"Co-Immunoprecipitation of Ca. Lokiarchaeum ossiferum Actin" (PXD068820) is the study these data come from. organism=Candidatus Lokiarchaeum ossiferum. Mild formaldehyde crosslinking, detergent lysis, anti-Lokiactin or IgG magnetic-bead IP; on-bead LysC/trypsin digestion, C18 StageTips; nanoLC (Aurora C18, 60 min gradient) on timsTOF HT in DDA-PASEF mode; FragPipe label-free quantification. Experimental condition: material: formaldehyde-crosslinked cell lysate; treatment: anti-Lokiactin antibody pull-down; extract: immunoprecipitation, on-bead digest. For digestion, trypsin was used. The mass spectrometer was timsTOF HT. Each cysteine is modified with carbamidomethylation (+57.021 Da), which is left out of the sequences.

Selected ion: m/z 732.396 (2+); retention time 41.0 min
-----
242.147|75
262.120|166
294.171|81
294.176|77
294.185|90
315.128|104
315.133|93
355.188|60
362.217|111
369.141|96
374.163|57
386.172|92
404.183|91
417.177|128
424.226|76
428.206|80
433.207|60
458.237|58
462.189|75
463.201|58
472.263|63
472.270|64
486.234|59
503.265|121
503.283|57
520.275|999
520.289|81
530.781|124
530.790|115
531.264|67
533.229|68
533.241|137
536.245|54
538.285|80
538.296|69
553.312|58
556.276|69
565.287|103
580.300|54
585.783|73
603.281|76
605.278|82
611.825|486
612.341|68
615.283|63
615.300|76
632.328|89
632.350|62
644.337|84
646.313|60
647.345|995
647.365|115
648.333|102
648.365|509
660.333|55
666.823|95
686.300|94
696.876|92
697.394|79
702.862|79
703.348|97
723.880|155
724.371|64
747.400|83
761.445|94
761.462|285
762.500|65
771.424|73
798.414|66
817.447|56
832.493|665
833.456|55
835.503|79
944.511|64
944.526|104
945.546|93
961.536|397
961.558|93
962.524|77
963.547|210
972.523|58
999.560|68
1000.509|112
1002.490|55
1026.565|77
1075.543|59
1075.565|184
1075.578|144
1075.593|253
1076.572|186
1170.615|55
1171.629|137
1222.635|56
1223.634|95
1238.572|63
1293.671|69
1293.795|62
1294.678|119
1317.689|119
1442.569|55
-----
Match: AVAFNEALKPEFK
Confidence: 99%
Elemental formula: C69H106N16O19
Cleavages seen: 11 of 12
Peaks accounted for: 242.15 b3, 262.12 internal FN, 294.19 y2, 315.13 internal NEA, 472.26 y8-H2O++, 486.23 b5-NH3, 503.27 b5, 520.28 y4, 538.30 y9++, 611.83 y10++, 615.28 b6-NH3, 647.35 y11++, 648.37 y5, 696.88 y12++, 703.35 b7, 723.88 p-NH3++, 761.46 y6, 798.41 b8-H2O, 832.49 y7, 944.51 y8-NH3, 944.53 b9, 961.54 y8, 1075.58 y9, 1170.62 b11, 1222.64 y10, 1293.67 y11, 1317.69 b12